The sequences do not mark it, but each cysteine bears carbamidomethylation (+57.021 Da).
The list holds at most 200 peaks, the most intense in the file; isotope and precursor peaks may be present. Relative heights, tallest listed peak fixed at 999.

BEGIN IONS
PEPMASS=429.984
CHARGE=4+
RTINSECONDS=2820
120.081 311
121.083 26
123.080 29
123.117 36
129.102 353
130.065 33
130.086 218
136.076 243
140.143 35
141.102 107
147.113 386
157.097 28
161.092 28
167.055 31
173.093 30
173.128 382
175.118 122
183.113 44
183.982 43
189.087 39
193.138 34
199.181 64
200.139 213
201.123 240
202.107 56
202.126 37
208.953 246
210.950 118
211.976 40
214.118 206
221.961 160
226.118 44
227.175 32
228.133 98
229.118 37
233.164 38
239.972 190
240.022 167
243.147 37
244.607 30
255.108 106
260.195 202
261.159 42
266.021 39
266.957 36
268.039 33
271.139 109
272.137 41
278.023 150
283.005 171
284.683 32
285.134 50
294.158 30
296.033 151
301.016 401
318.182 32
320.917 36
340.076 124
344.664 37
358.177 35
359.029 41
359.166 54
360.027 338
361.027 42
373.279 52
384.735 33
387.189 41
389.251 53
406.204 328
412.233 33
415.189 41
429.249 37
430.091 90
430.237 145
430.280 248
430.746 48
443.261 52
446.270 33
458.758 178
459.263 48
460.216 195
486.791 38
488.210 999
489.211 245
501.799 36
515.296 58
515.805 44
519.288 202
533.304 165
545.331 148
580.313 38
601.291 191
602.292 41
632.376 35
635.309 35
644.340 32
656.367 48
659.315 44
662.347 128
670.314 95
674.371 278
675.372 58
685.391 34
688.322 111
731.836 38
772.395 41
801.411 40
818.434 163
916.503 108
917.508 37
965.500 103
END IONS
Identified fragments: 147.11 = y1 | 260.20 = y2 | 373.28 = y3 | 545.33 = y5 | 674.37 = y6 | 916.50 = y7 | 458.76 = y7^2 | 515.30 = y8^2 | 272.14 = b2 | 359.17 = b3 | 488.21 = b4 | 244.61 = b4^2 | 601.29 = b5 | 688.32 = b6 | 344.66 = b6^2 | 801.41 = b7 | 129.10 = y1-18 | 130.09 = y1-17 | 656.37 = y6-18 | 255.11 = b2-17 | 670.31 = b6-18 | 460.22 = a4 | 443.26 = int. SLK[+114.0429] | 459.26 = y7^2 M+1 | 489.21 = b4 M+1 | 602.29 = b5 M+1 | 675.37 = y6 M+1 | 917.51 = y7 M+1
Top candidate: DRSELSLK[+114.0429]EGDIIK (confident)
Modified residues: a diglycine remnant of ubiquitin on K8
Matched intensity: 36%
Bonds covered: 11 of 13
Species: Mus musculus
Measured neutral mass: 1715.907 Da
Residues the ladder does not order: D1-R2, G10-D11

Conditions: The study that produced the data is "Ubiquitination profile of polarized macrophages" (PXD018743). The sample was sourced from Mus musculus. The study profiles protein ubiquitination in mouse macrophages polarized by different stimuli. Macrophages treated with PBS (control), LPS (pro-inflammatory) or IL-4 (alternative stimulation) were subjected to ubiquitin-remnant (K-ε-GG) peptide enrichment and label-free LC-MS/MS, one run per condition. Digestion protease: trypsin. The peptide ions were fragmented by HCD; the mass spectrometer was Q Exactive.